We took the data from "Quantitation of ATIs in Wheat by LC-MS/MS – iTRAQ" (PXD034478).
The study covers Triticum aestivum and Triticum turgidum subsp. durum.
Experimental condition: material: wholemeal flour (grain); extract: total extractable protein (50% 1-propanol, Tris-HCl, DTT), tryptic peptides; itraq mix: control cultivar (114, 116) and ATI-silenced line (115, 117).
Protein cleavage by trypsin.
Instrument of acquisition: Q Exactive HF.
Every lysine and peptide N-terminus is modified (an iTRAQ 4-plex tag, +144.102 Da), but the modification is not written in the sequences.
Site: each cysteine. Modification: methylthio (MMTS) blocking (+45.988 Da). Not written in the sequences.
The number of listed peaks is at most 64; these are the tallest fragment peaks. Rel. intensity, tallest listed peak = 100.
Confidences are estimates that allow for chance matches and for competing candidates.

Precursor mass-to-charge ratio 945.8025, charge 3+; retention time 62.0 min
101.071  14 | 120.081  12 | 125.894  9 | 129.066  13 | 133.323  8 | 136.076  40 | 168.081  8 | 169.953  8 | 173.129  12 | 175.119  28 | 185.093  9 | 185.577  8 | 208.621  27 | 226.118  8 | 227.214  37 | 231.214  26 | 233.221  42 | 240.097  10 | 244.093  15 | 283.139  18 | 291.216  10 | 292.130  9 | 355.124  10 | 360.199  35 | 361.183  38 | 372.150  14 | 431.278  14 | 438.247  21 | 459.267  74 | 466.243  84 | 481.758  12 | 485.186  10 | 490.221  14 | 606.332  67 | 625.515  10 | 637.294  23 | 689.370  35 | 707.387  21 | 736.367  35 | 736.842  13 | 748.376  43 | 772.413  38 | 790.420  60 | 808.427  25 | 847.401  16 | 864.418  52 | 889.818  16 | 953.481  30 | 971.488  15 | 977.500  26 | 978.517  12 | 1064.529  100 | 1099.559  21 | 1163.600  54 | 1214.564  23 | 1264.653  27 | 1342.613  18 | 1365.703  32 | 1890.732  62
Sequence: SQVFTTYQDQQTTVSIQVFEGER - 99%
PTMs: only the fixed ones
Molecular formula: C121[13C]3H191N32[15N]O43
Calculated monoisotopic mass: 2834.3845 Da
Precursor mass error: +0.4 ppm
Intensity explained: 62%
Bonds covered: 19 of 22
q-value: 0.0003
Measured neutral mass: 2834.386 Da
Order not fixed by the main ion series: S1-Q2, G21-E22
Peak annotations: 175.119 -> y1 | 361.183 -> y3 | 490.221 -> y4 | 637.294 -> y5 | 736.367 -> y6 | 864.418 -> y7 | 977.500 -> y8 | 1064.529 -> y9 | 1163.600 -> y10 | 1264.653 -> y11 | 1365.703 -> y12 | 360.199 -> b2 | 459.267 -> b3 | 606.332 -> b4 | 707.387 -> b5 | 808.427 -> b6 | 971.488 -> b7 | 1099.559 -> b8 | 1214.564 -> b9 | 847.401 -> y7-NH3 | 689.370 -> b5-H2O | 790.420 -> b6-H2O | 953.481 -> b7-H2O | 431.278 -> a3 | 244.093 -> int(QD) | 292.130 -> int(YQ) | 372.150 -> int(QDQ) | 101.071 -> immonium Q | 120.081 -> immonium F | 136.076 -> immonium Y